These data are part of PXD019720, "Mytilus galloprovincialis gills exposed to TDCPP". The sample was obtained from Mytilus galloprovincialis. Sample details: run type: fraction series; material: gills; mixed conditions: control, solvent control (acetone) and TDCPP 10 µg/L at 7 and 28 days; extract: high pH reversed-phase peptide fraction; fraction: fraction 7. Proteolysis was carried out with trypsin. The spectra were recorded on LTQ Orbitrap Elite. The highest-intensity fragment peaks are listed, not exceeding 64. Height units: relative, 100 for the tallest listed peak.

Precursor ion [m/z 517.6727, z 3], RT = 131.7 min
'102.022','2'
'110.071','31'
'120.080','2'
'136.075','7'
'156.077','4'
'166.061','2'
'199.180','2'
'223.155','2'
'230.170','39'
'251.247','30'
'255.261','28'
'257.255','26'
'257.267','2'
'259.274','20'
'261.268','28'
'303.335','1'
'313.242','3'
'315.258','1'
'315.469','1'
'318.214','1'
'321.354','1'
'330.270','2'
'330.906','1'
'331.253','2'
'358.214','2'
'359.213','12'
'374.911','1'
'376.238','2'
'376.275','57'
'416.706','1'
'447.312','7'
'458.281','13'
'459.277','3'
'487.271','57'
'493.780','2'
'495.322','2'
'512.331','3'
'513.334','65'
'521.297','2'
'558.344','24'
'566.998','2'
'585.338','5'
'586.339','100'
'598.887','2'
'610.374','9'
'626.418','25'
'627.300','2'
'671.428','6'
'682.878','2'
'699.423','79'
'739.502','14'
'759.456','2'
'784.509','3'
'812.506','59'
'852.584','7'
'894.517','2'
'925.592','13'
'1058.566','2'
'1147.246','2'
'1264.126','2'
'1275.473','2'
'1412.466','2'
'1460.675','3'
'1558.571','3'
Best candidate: [+229.1629]-EQVILLLHK[+229.1629] 99%
Formula: C67[13C]8H129N15[15N]2O17; Intensity explained: 71%; Protein: CS domain-containing protein (MGAL_10B017520, A0A8B6E1I5); Protein's organism: Mytilus galloprovincialis; Stretches of unproven order: none
Peak assignments:
- immonium H, 110.071
- whole tag, 230.170
- b1, 359.213
- y1, 376.275
- a2, 459.277
- b2, 487.271
- y2-H2O, 495.322
- y2, 513.334
- a3, 558.344
- b3, 586.339
- y3, 626.418
- a4, 671.428
- b4, 699.423
- y4, 739.502
- a5, 784.509
- b5, 812.506
- y5, 852.584
- b6, 925.592